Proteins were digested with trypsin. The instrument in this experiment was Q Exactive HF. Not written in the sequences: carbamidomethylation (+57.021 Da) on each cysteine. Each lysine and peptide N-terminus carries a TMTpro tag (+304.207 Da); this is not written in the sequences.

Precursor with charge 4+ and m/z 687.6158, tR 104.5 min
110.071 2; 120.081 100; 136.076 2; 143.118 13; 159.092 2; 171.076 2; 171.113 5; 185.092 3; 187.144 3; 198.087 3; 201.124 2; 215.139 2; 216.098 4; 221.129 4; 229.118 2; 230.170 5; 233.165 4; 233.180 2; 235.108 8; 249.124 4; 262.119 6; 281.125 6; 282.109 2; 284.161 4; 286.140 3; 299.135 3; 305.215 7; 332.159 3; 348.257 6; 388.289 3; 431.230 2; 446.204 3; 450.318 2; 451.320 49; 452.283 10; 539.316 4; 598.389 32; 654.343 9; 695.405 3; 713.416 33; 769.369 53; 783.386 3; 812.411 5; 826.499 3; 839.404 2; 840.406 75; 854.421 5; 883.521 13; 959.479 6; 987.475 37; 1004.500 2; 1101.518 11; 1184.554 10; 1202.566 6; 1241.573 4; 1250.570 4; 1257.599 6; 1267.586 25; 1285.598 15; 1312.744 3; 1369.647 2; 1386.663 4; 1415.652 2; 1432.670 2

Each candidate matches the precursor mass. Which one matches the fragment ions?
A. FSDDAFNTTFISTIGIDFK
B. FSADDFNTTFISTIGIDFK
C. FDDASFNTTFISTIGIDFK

A, peptide FSDDAFNTTFISTIGIDFK.

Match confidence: 99%
Peak assignments: 451.320 y1+; 598.389 y2+; 713.416 y3+; 826.499 y4+; 883.521 y5+; 452.283 b1+; 539.316 b2+; 654.343 b3+; 769.369 b4+; 840.406 b5+; 987.475 b6+; 1101.518 b7+; 1202.566 b8+; 695.405 y3-H2O+; 1184.554 b8-H2O+; 1285.598 b9-H2O+; 1432.670 b10-H2O+; 812.411 a5+; 959.479 a6+; 143.118 int. IG-CO; 171.113 int. IG; 187.144 int. TI-CO; 198.087 int. NT-H2O; 201.124 int. IS; 215.139 int. TI; 216.098 int. NT; 221.129 int. TF-CO; 229.118 int. ID; 249.124 int. TF; 262.119 int. FN; 286.140 int. GID; 120.081 immonium F; 305.215 intact tag